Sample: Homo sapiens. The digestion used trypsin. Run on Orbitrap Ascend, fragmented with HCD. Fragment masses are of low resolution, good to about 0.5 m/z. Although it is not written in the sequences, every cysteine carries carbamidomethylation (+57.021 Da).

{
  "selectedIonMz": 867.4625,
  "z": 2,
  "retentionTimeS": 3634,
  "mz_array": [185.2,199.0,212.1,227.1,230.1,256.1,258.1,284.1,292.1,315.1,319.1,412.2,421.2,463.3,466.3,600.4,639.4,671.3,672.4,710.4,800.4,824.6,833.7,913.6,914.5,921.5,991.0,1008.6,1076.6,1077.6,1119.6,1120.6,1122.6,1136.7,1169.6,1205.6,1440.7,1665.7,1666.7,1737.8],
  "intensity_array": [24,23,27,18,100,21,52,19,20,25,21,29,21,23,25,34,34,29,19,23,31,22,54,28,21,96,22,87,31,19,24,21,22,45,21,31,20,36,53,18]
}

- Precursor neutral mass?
  1732.910 Da, from (m/z − 1.00728) × 2.

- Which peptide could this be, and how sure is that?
  ISNPWQSPSGTLPALR[+10.0083]
Certainty: confident

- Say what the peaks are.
  185.2 (y(1)), 466.3 (y(4)), 824.6 (y(8)), 921.5 (y(9)), 1008.6 (y(10)), 1136.7 (y(11)), 710.4 (y(13)²⁺), 315.1 (b(3)), 412.2 (b(4)), 1119.6 (y(11)-NH3), 1120.6 (y(11)-NH3 iso1)

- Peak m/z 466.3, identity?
  m/z 466.3 is due to y(4), that is, the last 4 residues (PALR), charge 1+.

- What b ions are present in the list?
  b3 and b4.

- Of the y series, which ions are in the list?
  y1, y4, y8, y9, y10, y11 and y13.